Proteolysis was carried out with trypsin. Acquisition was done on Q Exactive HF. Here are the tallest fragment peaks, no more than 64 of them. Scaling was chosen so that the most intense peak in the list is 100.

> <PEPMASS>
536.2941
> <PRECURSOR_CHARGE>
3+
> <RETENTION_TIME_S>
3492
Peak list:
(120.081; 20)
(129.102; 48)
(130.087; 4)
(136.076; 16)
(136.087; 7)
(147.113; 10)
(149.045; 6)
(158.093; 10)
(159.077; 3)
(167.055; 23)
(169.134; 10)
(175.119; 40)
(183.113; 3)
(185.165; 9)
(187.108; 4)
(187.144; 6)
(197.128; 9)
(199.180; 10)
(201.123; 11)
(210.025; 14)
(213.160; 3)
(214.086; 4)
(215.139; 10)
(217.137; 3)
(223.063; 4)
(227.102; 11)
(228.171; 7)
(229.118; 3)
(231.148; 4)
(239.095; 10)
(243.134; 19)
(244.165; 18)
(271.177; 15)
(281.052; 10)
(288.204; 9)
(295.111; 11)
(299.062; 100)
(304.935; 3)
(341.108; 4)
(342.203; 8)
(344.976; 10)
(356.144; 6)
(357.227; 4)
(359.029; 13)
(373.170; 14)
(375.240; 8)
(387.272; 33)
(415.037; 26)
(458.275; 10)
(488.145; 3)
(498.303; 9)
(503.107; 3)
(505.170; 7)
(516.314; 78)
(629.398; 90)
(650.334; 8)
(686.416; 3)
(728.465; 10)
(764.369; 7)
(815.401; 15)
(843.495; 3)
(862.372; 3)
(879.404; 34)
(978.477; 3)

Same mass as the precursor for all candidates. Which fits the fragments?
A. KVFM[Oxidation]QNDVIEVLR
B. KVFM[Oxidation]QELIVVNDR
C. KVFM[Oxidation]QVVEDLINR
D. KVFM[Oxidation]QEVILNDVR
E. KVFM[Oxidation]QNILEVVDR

A

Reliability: very high, 99%
Fragment assignments: 120.08 -> immonium F, 158.09 -> y1-NH3, 175.12 -> y1, 185.17 -> int. VI-CO, 201.12 -> int. EV-CO, 213.16 -> int. VI, 215.14 -> int. IE-CO, 228.17 -> b2, 229.12 -> int. EV, 243.13 -> int. IE, 271.18 -> y2-NH3, 288.20 -> y2, 295.11 -> int. FM[Oxidation], 342.20 -> int. VIE, 357.23 -> b3-H2O, 375.24 -> b3, 387.27 -> y3, 458.28 -> b4-CH4SO, 498.30 -> y4-H2O, 505.17 -> int. M[Oxidation]QND, 516.31 -> y4, 629.40 -> y5, 650.33 -> b5, 728.47 -> y6, 815.40 -> b7-CH4SO, 843.50 -> y7, 862.37 -> b7-NH3, 879.40 -> b7, 978.48 -> b8